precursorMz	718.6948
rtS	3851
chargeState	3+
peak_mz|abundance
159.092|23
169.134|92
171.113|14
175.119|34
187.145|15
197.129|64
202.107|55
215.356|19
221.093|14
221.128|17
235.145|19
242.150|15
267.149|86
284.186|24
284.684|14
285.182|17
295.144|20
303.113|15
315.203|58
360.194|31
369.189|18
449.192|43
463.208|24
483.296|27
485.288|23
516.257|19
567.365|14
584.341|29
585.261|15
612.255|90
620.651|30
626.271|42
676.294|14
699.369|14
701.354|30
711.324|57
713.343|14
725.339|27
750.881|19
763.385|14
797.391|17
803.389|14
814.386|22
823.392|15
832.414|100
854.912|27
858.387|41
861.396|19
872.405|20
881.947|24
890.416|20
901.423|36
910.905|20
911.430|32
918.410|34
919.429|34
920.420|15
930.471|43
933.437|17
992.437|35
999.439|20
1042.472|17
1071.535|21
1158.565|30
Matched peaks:
242.150 y5^2+
267.149 a2
295.144 b2
315.203 y3
360.194 int. PVY
483.296 y5
584.341 y6
620.651 y18^3+
699.369 y7
701.354 y14^2+
750.881 y15^2+
832.414 y16^2+
881.947 y17^2+
901.423 y9
930.471 y18^2+
1071.535 y11
1158.565 y12
Assignment: FFPVYVDKSGLSDDTPAPAK [0.99]
Mods: none | Elemental formula: C100H148N22O31 | Calculated mass: 2153.0681 Da | Matched intensity: 33% | Bonds covered: 12 of 19 | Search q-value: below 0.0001 | Protein's organism: Ectocarpus siliculosus | Order not shown by the fragments: D7-K8, G10-L11, S12-D13, P16-A17, P18-K20

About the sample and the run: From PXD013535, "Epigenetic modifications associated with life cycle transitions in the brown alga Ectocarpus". Species: Ectocarpus siliculosus. Conditions of this sample: strain: Ec32; material: histones from isolated nuclei; extract: acid-extracted histones, SDS-PAGE gel band, protease digest. The digestion used trypsin. Setup: Q Exactive HF-X, HCD.